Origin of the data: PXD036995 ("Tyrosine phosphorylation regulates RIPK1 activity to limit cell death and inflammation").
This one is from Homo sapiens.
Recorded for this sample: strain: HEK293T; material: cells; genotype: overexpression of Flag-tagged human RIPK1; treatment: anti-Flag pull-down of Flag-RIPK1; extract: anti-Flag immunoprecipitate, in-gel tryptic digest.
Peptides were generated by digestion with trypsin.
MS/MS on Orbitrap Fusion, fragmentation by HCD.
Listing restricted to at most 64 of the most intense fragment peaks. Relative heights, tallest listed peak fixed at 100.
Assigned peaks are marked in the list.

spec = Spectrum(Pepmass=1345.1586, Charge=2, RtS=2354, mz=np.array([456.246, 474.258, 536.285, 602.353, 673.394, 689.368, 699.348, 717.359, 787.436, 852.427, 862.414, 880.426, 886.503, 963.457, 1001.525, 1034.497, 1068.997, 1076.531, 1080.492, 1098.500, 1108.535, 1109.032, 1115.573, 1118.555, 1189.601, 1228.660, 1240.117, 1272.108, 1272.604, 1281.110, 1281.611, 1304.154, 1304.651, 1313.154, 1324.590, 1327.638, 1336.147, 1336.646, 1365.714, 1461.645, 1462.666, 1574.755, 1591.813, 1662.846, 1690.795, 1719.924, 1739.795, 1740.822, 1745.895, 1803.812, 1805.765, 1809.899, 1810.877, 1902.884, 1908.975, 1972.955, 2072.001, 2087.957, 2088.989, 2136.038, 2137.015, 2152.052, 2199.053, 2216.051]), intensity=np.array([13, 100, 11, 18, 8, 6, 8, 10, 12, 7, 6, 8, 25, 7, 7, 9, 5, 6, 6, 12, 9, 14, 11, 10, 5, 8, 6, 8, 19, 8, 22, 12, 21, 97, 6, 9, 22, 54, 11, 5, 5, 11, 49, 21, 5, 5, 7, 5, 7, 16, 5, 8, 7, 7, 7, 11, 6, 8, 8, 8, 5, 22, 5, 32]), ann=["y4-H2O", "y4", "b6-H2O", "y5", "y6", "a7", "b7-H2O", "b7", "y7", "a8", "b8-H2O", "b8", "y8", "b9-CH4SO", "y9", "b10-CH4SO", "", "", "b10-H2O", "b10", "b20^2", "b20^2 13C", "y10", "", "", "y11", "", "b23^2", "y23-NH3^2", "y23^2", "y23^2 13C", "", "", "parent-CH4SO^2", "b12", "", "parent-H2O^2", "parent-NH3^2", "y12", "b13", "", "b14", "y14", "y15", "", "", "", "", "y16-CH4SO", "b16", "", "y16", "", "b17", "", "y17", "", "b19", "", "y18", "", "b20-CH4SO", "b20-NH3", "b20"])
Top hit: KN[-17.0265]GGTLYYM[+15.9949]APEHLNDVNAKPTEK
Assignment confidence: 70%